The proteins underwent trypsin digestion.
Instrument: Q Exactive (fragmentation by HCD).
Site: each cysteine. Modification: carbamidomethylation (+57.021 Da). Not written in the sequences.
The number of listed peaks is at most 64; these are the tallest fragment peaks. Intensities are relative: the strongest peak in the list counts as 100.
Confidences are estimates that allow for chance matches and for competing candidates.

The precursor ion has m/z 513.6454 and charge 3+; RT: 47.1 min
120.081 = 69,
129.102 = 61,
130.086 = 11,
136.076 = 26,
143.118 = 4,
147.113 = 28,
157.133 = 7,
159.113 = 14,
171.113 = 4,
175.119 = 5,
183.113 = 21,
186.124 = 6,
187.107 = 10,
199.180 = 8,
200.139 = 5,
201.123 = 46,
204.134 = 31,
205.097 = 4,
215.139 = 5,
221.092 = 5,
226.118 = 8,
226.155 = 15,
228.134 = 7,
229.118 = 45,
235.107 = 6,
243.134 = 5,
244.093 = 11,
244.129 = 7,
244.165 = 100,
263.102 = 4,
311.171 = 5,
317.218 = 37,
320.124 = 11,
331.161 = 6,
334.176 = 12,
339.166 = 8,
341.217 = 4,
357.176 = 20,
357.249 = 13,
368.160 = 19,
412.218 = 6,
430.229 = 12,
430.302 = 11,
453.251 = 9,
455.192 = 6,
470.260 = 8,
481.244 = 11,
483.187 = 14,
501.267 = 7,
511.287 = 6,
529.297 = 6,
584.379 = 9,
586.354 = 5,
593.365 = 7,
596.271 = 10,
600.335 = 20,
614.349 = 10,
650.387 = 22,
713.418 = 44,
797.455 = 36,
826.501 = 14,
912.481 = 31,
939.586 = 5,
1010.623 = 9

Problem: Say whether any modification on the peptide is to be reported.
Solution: Yes. Modification(s): deamidation on Q9.

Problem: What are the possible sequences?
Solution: VSDKVALLQ[Deamidated]NLLPK
Confidence: 0.95
Other candidates: n/a

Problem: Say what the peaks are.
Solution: 129.102 y1-H2O, 130.086 y1-NH3, 147.113 y1, 159.113 a2, 187.107 b2, 226.155 y2-H2O, 244.165 y2, 331.161 int SDK, 341.217 int NLL, 357.176 int LQ[Deamidated]N, 357.249 y3, 412.218 b4-H2O, 430.229 b4, 470.260 int LLQ[Deamidated]N, 511.287 b5-H2O, 529.297 b5, 584.379 y5, 600.335 b6, 713.418 b7, 826.501 b8, 939.586 y8, 1010.623 y9

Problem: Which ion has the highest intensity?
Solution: m/z 244.165 is due to y2, that is, the last 2 residues (PK), charge 1+.

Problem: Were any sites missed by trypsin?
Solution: The chain stayed uncut after K4, which makes 1.

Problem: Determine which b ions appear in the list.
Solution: b2, b4, b5, b6, b7 and b8.